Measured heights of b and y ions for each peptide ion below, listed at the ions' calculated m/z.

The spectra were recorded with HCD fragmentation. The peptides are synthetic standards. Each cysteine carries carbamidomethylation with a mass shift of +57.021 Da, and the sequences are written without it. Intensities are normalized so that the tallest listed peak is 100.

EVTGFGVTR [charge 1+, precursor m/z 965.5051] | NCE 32
175.12;100 [y1+] 229.12;15 [b2+] 432.26;14 [y4+] 591.28;23 [b6+] 636.35;17 [y6+] 737.39;38 [y7+]
836.46;49 [y8+]

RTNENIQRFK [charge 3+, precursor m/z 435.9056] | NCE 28
147.11;12 [y1+] 251.12;5 [b4++] 258.16;7 [b2+] 289.67;6 [y4++] 294.18;4 [y2+] 308.15;5 [b5++]
346.22;17 [y5++] 364.69;3 [b6++] 372.20;51 [b3+] 403.24;8 [y6++] 467.76;2 [y7++] 501.24;73 [b4+]
506.77;21 [b8++] 524.78;4 [y8++] 575.30;3 [y9++] 578.34;100 [y4+] 580.30;12 [b9++] 615.28;92 [b5+]
691.42;37 [y5+] 728.37;8 [b6+] 805.47;11 [y6+]

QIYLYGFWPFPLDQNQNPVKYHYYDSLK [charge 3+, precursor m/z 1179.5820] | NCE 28
147.11;9 [y1+] 242.15;82 [b2+] 260.20;4 [y2+] 347.23;33 [y3+] 405.21;100 [b3+] 462.26;13 [y4+]
518.30;33 [b4+] 625.32;34 [y5+] 681.36;10 [b5+] 738.38;6 [b6+] 763.89;4 [y12++] 788.38;30 [y6+]
884.94;4 [y14++] 885.45;19 [b7+] 925.44;32 [y7+] 948.97;16 [y15++] 1006.48;10 [y16++] 1071.53;10 [b8+]
1088.50;27 [y8+] 1111.55;63 [y18++] 1168.58;7 [b9+] 1185.08;8 [y19++] 1216.60;19 [y9+] 1225.12;24 [b20++]
1233.61;86 [y20++] 1326.65;27 [y21++] 1412.70;21 [b11+] 1412.72;21 [y11+] 1428.69;21 [y23++] 1510.22;5 [y24++]
1526.76;6 [y12+] 1896.92;5 [y15+]

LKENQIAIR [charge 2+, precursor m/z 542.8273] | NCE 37
175.12;26 [y1+] 242.19;14 [b2+] 243.14;1 [b4++] 288.20;6 [y2+] 307.17;1 [b5++] 359.24;20 [y3+]
371.23;11 [b3+] 399.23;1 [b7++] 472.32;17 [y4+] 486.29;40 [y8++] 600.38;13 [y5+] 714.43;43 [y6+]
726.41;1 [b6+] 797.45;1 [b7+] 843.47;100 [y7+] 910.54;1 [b8+] 971.56;6 [y8+]

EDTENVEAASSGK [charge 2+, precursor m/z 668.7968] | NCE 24
147.11;2 [y1+] 204.13;7 [y2+] 245.08;16 [b2+] 291.17;13 [y3+] 346.12;9 [b3+] 378.20;29 [y4+]
431.72;1 [y9++] 449.24;22 [y5+] 475.17;6 [b4+] 496.24;2 [y10++] 520.27;40 [y6+] 546.76;12 [y11++]
589.21;7 [b5+] 604.28;2 [y12++] 649.32;100 [y7+] 688.28;13 [b6+] 748.38;36 [y8+] 817.32;3 [b7+]
862.43;48 [y9+] 888.36;2 [b8+] 959.40;3 [b9+] 991.47;16 [y10+] 1092.52;15 [y11+]

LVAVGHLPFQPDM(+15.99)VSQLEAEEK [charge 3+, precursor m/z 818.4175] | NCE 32
147.11;30 [y1+] 213.16;65 [b2+] 276.16;14 [y2+] 284.20;34 [b3+] 476.24;36 [y4+] 577.35;53 [b6+]
605.28;29 [y5+] 690.43;98 [b7+] 696.32;64 [y12++] 718.36;38 [y6+] 846.42;21 [y7+] 933.45;100 [y8+]
1032.52;34 [y9+] 1062.61;75 [b10+] 1121.05;15 [y20++] 1179.56;16 [y10+] 1391.64;52 [y12+]